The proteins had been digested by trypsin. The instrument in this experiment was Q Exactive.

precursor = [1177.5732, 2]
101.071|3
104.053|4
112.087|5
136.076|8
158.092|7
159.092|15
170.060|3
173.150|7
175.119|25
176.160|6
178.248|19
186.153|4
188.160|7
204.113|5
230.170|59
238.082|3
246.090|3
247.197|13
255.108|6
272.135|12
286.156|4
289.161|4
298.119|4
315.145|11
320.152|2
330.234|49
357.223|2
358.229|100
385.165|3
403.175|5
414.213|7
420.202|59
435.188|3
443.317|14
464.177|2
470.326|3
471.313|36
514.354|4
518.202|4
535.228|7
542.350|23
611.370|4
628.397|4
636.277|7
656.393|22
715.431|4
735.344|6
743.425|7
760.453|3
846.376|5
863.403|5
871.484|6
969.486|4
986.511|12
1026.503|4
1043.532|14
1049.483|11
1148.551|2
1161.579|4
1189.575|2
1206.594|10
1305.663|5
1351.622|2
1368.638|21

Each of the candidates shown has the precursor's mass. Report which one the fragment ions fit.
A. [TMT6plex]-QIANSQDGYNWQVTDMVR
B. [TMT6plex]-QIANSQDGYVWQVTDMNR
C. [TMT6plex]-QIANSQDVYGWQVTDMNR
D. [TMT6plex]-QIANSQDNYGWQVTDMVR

(B)
The counts of b and y ions that match are 12 for A, 20 for B, 17 for C and 9 for D.

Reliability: 0.99
Peak labels: 175.12 [y1 +R] | 289.16 [y2 +N] | 420.20 [y3 +M] | 535.23 [y4 +D] | 636.28 [y5 +T] | 735.34 [y6 +V] | 863.40 [y7 +Q] | 1049.48 [y8 +W] | 1148.55 [y9 +V] | 1368.64 [y11 +GY] | 358.23 [b1 +[TMT6plex]-Q] | 471.31 [b2 +I] | 542.35 [b3 +A] | 656.39 [b4 +N] | 743.43 [b5 +S] | 871.48 [b6 +Q] | 986.51 [b7 +D] | 1043.53 [b8 +G] | 1206.59 [b9 +Y] | 1305.66 [b10 +V] | 158.09 [y1-NH3] | 272.14 [y2-NH3] | 403.18 [y3-NH3] | 518.20 [y4-NH3] | 846.38 [y7-NH3] | 1351.62 [y11-NH3] | 969.49 [b7-NH3] | 1026.50 [b8-NH3] | 1189.58 [b9-NH3] | 330.23 [a1] | 443.32 [a2] | 514.35 [a3] | 628.40 [a4] | 715.43 [a5] | 246.09 [int MN] | 286.16 [int VW] | 315.15 [int WQ] | 414.21 [int VWQ] | 435.19 [int DGYV] | 464.18 [int QDGY] | 101.07 [immonium Q] | 104.05 [immonium M] | 112.09 [immonium R-NH3] | 136.08 [immonium Y] | 159.09 [immonium W] | 230.17 [intact tag]